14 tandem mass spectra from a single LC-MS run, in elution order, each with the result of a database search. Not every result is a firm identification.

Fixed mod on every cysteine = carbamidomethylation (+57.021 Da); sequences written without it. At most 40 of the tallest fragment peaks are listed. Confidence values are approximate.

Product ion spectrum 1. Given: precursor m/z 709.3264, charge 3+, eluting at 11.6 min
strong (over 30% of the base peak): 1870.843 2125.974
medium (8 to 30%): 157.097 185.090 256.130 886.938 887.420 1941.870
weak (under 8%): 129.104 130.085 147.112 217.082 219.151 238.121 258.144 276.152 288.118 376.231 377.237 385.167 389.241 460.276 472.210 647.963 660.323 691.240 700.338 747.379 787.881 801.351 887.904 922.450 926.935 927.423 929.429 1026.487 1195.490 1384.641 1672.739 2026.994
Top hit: SPAPTADSTERS(ph)VASEALEK
P(correct): 45%
Not ruled out: SPAPTADS(ph)TERSVASEALEK (40%); SPAPTADST(ph)ERSVASEALEK (15%)
Precursor neutral mass: 2124.957 Da
Assignments (best match): 1870.84 [y17] | 256.13 [b3] | 886.94 [y17-H3PO4 2+] | 185.09 [b2] | 157.10 [a2] | 1941.87 [y18] | 747.38 [y7] | 647.96 [y18 3+] | 922.45 [y18-H3PO4 2+] | 276.15 [y2] | 460.28 [y4] | 258.14 [y2-H2O] | 147.11 [y1] | 1672.74 [y15] | 927.42 [y17-NH3 2+] | 926.94 [y17-H2O 2+] | 700.34 [y12 2+] | 130.09 [y1-NH3] | 801.35 [y14 2+] | 217.08 [internal SE] | 288.12 [internal TAD] | 389.24 [y3] | 238.12 [b3-H2O] | 787.88 [y15-H3PO4 2+] | 385.17 [internal PTAD]

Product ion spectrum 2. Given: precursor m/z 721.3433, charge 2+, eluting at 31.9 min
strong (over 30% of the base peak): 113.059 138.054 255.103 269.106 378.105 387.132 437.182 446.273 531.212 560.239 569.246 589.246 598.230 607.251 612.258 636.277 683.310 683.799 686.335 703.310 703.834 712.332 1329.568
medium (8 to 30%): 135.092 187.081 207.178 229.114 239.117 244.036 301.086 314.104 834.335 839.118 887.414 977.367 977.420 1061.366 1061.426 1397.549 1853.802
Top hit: no reliable match
Precursor neutral mass: 1440.672 Da

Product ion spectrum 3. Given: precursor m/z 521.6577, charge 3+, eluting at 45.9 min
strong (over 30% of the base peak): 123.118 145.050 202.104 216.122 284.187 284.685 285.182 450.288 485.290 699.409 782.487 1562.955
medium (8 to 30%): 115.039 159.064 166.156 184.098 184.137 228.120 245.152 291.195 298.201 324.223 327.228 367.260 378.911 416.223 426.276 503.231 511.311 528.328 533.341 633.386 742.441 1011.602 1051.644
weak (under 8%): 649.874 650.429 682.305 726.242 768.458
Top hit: unknown
Precursor neutral mass: 1561.951 Da

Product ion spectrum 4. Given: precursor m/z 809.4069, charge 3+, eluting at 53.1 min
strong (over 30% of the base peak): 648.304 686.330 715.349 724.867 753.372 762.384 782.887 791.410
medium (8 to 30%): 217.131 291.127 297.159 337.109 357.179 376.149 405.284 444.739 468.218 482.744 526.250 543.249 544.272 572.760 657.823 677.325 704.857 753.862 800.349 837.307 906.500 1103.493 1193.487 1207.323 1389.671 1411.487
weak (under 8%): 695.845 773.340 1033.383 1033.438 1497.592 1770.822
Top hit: no reliable match
Precursor neutral mass: 2425.199 Da

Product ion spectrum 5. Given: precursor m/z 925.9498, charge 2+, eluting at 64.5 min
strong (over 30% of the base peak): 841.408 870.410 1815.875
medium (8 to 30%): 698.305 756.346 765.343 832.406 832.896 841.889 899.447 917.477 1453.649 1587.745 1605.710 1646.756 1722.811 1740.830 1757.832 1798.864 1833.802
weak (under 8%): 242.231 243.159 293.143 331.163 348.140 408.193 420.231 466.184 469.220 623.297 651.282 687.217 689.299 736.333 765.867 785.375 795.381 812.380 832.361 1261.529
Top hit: none found
Precursor neutral mass: 1849.885 Da

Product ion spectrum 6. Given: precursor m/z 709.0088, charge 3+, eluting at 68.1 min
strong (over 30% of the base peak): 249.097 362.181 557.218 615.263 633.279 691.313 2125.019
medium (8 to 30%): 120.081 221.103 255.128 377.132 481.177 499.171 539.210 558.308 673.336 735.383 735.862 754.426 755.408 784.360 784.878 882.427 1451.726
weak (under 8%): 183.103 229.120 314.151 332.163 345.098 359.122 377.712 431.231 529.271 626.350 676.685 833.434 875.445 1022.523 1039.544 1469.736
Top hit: (pyro)-QHLPVPSFVESS(ph)PPRQEK
P(correct): 35%
Not ruled out: (pyro)-QHLPVPS(ph)FVESSPPRQEK (15%); (pyro)-QHLPVPSFVES(ph)SPPRQEK (5%)
Precursor neutral mass: 2124.005 Da
Assignments (best match): 249.10 [b2] | 2125.02 [precursor] | 362.18 [b3] | 221.10 [a2] | 882.43 [y15 2+] | 754.43 [y6] | 120.08 [immonium F] | 558.31 [b5] | 784.36 [y13 2+] | 735.38 [y13-H3PO4 2+] | 332.16 [internal PSF] | 314.15 [internal PSF-H2O] | 377.71 [y6 2+] | 833.43 [y15-H3PO4 2+] | 1469.74 [y13-H3PO4] | 431.23 [internal VPSF]

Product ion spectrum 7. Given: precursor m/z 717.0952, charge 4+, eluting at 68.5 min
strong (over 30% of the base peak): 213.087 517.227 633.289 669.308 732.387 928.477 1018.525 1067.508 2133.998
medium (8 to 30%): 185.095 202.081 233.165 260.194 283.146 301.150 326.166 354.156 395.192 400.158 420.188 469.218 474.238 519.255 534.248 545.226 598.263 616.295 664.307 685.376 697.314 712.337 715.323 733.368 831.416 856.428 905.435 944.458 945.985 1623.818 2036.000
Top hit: GGVSNFAVPDLS(ph)GTNGQGAKPFSHAEIK
P(correct): 60%
Not ruled out: GGVSNFAVPDLSGT(ph)NGQGAKPFSHAEIK (25%)
Precursor neutral mass: 2864.352 Da
Assignments (best match): 2134.00 [y20] | 928.48 [y8] | 1067.51 [y20 2+] | 213.09 [internal PD] | 1018.53 [y20-H3PO4 2+] | 633.29 [b7] | 545.23 [b6-NH3] | 685.38 [y13 2+] | 733.37 [y14-H2O 2+] | 2036.00 [y20-H3PO4] | 944.46 [b10] | 202.08 [internal SN] | 420.19 [internal SNFA] | 260.19 [y2] | 301.15 [b4] | 469.22 [internal PFSH] | 1623.82 [y16-H2O]

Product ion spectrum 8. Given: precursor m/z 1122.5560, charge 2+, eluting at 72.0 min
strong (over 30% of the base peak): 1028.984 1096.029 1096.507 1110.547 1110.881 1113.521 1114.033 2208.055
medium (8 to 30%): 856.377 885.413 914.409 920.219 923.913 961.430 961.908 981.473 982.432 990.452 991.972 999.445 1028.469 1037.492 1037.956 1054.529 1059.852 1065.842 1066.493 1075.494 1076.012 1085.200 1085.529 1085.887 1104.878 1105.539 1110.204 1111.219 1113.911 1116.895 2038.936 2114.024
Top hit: no peptide assigned
Precursor neutral mass: 2243.097 Da

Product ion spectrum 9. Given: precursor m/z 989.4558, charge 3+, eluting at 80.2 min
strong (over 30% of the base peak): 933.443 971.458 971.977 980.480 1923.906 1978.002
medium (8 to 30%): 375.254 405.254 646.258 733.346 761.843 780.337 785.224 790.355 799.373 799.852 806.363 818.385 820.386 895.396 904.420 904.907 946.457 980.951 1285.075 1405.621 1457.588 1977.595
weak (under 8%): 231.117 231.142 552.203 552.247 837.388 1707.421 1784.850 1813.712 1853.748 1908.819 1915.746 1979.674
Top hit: unknown
Precursor neutral mass: 2965.346 Da

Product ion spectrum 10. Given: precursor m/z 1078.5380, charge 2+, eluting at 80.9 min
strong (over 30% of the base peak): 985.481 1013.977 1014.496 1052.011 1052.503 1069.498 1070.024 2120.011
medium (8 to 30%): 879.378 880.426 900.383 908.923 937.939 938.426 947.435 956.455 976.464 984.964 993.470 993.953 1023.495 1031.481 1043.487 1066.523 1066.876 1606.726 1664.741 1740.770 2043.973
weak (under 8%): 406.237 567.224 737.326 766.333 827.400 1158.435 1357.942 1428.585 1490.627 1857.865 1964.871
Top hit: unknown
Precursor neutral mass: 2155.061 Da

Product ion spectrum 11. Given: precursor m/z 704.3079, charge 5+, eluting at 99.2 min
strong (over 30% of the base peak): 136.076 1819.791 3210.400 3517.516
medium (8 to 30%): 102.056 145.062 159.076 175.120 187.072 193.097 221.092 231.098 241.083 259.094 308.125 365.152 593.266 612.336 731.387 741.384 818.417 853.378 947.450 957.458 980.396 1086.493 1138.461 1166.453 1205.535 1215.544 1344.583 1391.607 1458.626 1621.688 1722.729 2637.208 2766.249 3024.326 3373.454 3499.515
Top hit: SGYGEEEESGYREPKPTYNEEESEESGHRR
P(correct): 99%
Modifications: none | Precursor error: +2.6 ppm | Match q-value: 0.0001 | Precursor neutral mass: 3516.503 Da | Stretches of unproven order: S1-G2, S9-K15, S23-E24, S26-R29
Assignments: 136.08 [immonium Y] | 3517.52 [precursor] | 1819.79 [y15] | 3210.40 [y27] | 1621.69 [y13] | 3024.33 [y25] | 241.08 [internal EE-H2O] | 308.13 [b3] | 1722.73 [y14] | 1458.63 [y12] | 612.34 [y5] | 193.10 [internal GY-CO] | 187.07 [internal GE] | 259.09 [internal EE] | 221.09 [internal GY] | 2637.21 [y22] | 365.15 [b4] | 102.06 [immonium E] | 957.46 [y8] | 1086.49 [y9] | 231.10 [internal EE-CO] | 159.08 [internal GE-CO] | 1344.58 [y11] | 2766.25 [y23] | 1215.54 [y10] | 3373.45 [y28] | 741.38 [y6] | 145.06 [b2] | 175.12 [y1]

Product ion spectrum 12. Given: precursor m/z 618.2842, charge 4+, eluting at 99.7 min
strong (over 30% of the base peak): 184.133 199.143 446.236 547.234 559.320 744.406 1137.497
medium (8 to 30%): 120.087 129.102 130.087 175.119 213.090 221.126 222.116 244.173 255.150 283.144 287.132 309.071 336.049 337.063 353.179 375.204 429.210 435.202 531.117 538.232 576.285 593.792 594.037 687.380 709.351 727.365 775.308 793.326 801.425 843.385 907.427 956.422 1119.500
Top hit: KTSGS(ph)GSQHDRETFQGQIAAER
P(correct): 25%
Not ruled out: KTSGSGS(ph)QHDRETFQGQIAAER (20%); KTS(ph)GSGSQHDRETFQGQIAAER (20%); KT(ph)SGSGSQHDRETFQGQIAAER (15%)
Precursor neutral mass: 2469.108 Da
Assignments (best match): 446.24 [y4] | 559.32 [y5] | 744.41 [y7] | 375.20 [y3] | 687.38 [y6] | 222.12 [b5-H3PO4 2+] | 175.12 [y1] | 287.13 [y2-NH3] | 429.21 [y4-NH3] | 593.79 [precursor-H3PO4 4+] | 843.39 [b16-H3PO4 2+]

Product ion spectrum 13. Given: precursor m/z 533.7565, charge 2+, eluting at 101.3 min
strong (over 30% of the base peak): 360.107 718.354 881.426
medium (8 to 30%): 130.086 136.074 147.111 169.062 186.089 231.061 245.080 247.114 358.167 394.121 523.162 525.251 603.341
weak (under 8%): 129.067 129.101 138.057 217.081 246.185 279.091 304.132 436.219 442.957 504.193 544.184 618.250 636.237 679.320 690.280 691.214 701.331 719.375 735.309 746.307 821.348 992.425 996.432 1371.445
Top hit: unidentified
Precursor neutral mass: 1065.498 Da

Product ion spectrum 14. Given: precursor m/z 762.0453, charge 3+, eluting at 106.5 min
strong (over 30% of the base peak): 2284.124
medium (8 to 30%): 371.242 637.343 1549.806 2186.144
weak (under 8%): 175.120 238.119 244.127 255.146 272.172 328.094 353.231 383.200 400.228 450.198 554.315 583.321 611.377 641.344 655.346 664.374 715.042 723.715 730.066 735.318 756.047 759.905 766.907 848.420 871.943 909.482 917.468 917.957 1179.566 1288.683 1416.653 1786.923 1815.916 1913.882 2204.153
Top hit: VGSRPGT(ph)PGGVSSRPQTPDVPR
P(correct): 85%
Modifications: phosphorylation on T7 | Precursor error: +0.9 ppm | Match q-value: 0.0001 | Precursor neutral mass: 2283.114 Da | Stretches of unproven order: V1-S3, P5-G6, P8-R14, P15-T17, P18-D19
Assignments: 2284.12 [precursor] | 637.34 [b7-H3PO4] | 371.24 [y3] | 1549.81 [y15] | 909.48 [y8] | 1815.92 [b19-H3PO4] | 400.23 [b4] | 1913.88 [b19] | 756.05 [precursor-H2O 3+] | 255.15 [y2-NH3] | 175.12 [y1] | 583.32 [y5] | 1786.92 [y18-H3PO4] | 272.17 [y2] | 383.20 [b4-NH3] | 735.32 [b7] | 766.91 [y15-NH3 2+] | 554.32 [b6] | 353.23 [y3-H2O] | 244.13 [b3]

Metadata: Sample details: organism: Physcomitrella patens. enzyme=trypsin. Data were collected on TripleTOF 5600.